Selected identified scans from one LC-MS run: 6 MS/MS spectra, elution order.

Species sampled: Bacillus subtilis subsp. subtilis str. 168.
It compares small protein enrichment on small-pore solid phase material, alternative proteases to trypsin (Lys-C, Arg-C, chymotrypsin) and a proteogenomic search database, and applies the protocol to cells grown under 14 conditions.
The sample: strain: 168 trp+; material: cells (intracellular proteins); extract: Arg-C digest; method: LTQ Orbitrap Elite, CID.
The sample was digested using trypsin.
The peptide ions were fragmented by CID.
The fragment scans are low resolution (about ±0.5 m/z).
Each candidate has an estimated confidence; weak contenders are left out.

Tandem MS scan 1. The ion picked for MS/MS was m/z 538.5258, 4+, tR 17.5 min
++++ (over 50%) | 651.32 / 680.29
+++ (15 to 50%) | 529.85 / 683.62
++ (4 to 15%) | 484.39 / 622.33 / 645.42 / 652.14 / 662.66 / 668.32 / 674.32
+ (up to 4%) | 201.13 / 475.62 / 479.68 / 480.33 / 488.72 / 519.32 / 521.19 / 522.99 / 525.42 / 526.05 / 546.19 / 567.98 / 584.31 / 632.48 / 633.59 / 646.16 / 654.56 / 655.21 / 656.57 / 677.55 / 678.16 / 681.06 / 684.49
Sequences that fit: {"LSSNNSASQKNMEKLSSGLR": "highly likely"}
Protein match: Flagellin (hag, P02968)
Protein's organism: Bacillus subtilis
Residues the ladder does not order: S3-A7, S8-R20
Explained peaks: 651.32 y(18)+++, 680.29 y(19)+++, 674.32 b(7)+, 201.13 b(2)+

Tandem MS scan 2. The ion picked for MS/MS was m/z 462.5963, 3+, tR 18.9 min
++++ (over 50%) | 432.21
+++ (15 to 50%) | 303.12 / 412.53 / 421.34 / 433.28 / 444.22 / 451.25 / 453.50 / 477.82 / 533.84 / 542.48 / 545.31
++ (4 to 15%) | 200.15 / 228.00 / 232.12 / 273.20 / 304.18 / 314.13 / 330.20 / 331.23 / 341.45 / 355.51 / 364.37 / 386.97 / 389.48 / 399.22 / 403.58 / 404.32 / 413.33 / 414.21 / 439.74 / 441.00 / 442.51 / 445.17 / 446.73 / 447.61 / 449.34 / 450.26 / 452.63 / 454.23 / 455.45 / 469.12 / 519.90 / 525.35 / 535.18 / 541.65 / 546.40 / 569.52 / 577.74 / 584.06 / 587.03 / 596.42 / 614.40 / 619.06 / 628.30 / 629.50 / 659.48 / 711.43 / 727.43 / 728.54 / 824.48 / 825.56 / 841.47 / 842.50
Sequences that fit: {"KKIEDLNIEAGR": "almost certain"}
Protein match: Probable endonuclease 4 (nfo, P54476)
Protein's organism: Bacillus subtilis
Residues the ladder does not order: K2-E4, G11-R12
Explained peaks: 432.21 y(4)+, 303.12 y(3)+, 545.31 y(5)+, 477.82 b(8)++, 542.48 b(9)++, 421.34 b(7)++, 444.22 y(8)++, 433.28 y(4)+ iso1, 273.20 y(5)++, 841.47 b(7)+, 824.48 b(7)-NH3+, 727.43 b(6)+, 659.48 y(6)+, 330.20 y(6)++, 232.12 y(2)+, 546.40 y(5)+ iso1, 614.40 b(5)+, 364.37 b(6)++, 728.54 b(6)+ iso1, 629.50 y(11)++, 842.50 b(7)+ iso1, 825.56 b(7)-NH3+ iso1

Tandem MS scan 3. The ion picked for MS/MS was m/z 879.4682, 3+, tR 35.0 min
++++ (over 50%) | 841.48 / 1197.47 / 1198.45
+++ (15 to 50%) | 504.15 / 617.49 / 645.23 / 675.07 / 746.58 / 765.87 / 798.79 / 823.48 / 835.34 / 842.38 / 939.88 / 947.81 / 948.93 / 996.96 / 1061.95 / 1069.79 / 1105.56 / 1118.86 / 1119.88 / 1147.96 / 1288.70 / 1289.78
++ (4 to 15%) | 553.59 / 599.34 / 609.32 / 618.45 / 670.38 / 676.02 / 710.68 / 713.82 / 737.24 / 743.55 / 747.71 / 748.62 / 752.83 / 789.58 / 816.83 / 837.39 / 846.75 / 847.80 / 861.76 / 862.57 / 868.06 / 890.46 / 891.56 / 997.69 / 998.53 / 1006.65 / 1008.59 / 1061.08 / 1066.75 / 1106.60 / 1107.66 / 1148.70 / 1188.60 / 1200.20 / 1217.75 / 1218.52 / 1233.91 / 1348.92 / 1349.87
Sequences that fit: {"VASEEKVFPMVAPGKGLHEMVGVKP": "almost certain"}
Protein match: Acetolactate synthase large subunit (ilvB, P37251)
Protein's organism: Bacillus subtilis
Residues the ladder does not order: V1-A2, S3-K6, P9-V11, P13-K15, G16-H18, E19-M20
Explained peaks: 1197.47 b(23)++, 841.48 b(24)+++, 1118.86 b(21)++, 1288.70 b(12)+, 675.07 y(13)++, 947.81 y(18)++, 1147.96 b(22)++, 939.88 b(18)++, 1289.78 b(12)+ iso1, 1069.79 b(20)++, 645.23 b(12)++, 996.96 y(19)++, 743.55 b(7)+, 1348.92 y(13)+, 890.46 b(8)+, 609.32 b(11)++, 1066.75 y(10)+, 710.68 y(14)++, 1233.91 y(23)++, 1217.75 b(11)+, 891.56 b(8)+ iso1, 1349.87 y(13)+ iso1

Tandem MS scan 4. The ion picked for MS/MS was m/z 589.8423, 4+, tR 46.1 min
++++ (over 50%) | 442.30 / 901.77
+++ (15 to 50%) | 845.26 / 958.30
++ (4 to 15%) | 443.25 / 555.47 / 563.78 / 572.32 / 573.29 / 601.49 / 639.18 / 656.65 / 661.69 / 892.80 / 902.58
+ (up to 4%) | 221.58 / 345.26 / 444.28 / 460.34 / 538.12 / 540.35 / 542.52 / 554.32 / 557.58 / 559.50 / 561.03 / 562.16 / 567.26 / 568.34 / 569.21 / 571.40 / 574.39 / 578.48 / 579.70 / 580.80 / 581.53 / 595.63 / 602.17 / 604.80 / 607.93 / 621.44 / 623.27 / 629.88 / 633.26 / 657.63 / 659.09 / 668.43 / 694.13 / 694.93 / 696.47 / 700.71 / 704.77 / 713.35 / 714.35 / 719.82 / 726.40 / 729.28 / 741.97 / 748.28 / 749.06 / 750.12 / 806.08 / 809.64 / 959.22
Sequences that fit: {"KSVHEPLQTGIKAIDALIPIGR": "highly likely"}
Protein match: ATP synthase subunit alpha (atpA, P37808)
Protein's organism: Bacillus subtilis
Residues the ladder does not order: K1-E5, P6-A16, I20-R22
Explained peaks: 901.77 b(17)++, 442.30 y(4)+, 958.30 b(18)++, 845.26 b(16)++, 601.49 b(17)+++, 639.18 b(18)+++, 443.25 y(4)+ iso1, 555.47 y(5)+, 581.53 b(5)+, 345.26 y(3)+

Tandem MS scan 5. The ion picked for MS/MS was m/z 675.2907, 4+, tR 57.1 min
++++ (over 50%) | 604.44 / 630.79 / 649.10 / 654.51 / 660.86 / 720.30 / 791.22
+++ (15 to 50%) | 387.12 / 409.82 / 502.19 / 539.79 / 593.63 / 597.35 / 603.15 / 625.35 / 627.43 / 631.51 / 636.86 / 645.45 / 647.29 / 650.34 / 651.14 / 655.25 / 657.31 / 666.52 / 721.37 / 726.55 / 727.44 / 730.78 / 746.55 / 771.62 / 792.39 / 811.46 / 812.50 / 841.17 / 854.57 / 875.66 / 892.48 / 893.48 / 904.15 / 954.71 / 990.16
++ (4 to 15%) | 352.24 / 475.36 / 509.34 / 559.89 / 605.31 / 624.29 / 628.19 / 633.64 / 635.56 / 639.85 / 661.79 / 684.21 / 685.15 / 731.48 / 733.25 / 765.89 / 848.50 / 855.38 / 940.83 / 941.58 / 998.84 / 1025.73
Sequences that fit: {"HEIEGHDMEEIMKNLTAAFDAHC[+57.0215]": "almost certain"}
Protein match: Bacilliredoxin BrxA (brxA, P54170)
Protein's organism: Bacillus subtilis
Residues the ladder does not order: H1-E4, G5-D7, K13-L15, A21-C23
Explained peaks: 660.86 b(11)++, 791.22 y(7)+, 604.44 b(10)++, 649.10 y(5)+, 720.30 y(6)+, 409.82 b(7)++, 726.55 b(12)++, 892.48 y(8)+, 636.86 b(16)+++, 387.12 y(3)+, 990.16 b(17)++, 721.37 y(6)+ iso1, 893.48 y(8)+ iso1, 539.79 b(9)++, 904.15 b(15)++, 792.39 y(7)+ iso1, 502.19 y(4)+, 954.71 b(16)++, 746.55 y(13)++, 875.66 y(15)++, 475.36 b(8)++, 1025.73 b(18)++, 940.83 y(16)++, 624.29 y(11)++, 509.34 b(4)+, 352.24 b(6)++ or a(3)+

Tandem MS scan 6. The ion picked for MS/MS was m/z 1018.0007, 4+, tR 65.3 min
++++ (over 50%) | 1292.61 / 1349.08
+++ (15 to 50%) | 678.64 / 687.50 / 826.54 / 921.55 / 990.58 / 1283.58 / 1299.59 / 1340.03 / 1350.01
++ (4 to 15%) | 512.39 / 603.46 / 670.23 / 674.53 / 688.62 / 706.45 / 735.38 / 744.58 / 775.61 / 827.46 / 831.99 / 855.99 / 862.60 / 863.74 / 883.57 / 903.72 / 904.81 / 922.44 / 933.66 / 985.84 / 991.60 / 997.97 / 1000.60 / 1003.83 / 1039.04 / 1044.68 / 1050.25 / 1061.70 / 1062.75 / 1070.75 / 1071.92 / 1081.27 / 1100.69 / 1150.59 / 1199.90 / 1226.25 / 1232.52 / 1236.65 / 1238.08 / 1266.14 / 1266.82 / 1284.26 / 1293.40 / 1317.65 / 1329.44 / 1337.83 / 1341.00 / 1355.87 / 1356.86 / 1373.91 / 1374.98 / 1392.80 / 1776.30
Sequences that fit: {"MNIFEASQPNFLEQLDLSKYTLLPNTAGASTAEEAVR": "highly likely"}
Protein match: Thiazole synthase (thiG, O31618)
Protein's organism: Bacillus subtilis
Residues the ladder does not order: M1-A6, S7-Q8, P9-L12, E13-L22, P24-T26, E33-R37
Explained peaks: 1349.08 b(23)++, 1292.61 b(22)++, 990.58 y(10)+, 687.50 y(14)++, 921.55 b(8)+, 775.61 y(7)+, 862.60 y(8)+, 674.53 y(6)+, 1355.87 y(14)-H2O+, 1373.91 y(14)+, 991.60 y(10)+ iso1, 1000.60 b(9)-H2O+, 1061.70 y(11)+, 1062.75 y(11)+ iso1, 706.45 b(6)+, 603.46 y(5)+, 933.66 y(9)+, 1392.80 b(12)+, 922.44 b(8)+ iso1, 863.74 y(8)+ iso1, 1374.98 y(14)+ iso1